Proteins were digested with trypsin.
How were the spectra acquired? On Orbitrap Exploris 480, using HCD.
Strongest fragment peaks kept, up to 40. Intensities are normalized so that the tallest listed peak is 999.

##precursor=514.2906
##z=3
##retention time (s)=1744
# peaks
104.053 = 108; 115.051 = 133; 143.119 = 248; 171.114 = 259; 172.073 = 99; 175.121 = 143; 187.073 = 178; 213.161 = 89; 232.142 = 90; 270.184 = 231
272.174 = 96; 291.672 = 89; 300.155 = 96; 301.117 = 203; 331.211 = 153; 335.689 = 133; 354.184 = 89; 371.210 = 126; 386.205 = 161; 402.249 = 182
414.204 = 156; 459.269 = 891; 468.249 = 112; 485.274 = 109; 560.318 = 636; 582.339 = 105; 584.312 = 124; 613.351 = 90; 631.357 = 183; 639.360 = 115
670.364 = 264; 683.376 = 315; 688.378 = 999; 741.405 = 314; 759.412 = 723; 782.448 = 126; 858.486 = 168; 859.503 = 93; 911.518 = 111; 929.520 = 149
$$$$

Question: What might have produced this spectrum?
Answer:
  GGGELVVAVAGATGAVGR	99%

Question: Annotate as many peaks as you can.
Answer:
175.121: y1
232.142: y2
331.211: y3
402.249: y4
459.269: y5
560.318: y6
631.357: y7
688.378: y8
759.412: y9
858.486: y10
929.520: y11
115.051: b2
172.073: b3
301.117: b4
414.204: b5
683.376: b8
782.448: b9
613.351: y7-H2O
670.364: y8-H2O
335.689: y8-H2O^2
741.405: y9-H2O
371.210: y9-H2O^2
911.518: y11-H2O
386.205: a5
143.119: int VA-CO
171.114: int VA
187.073: int GE
213.161: int LV
270.184: int VVA
300.155: int GEL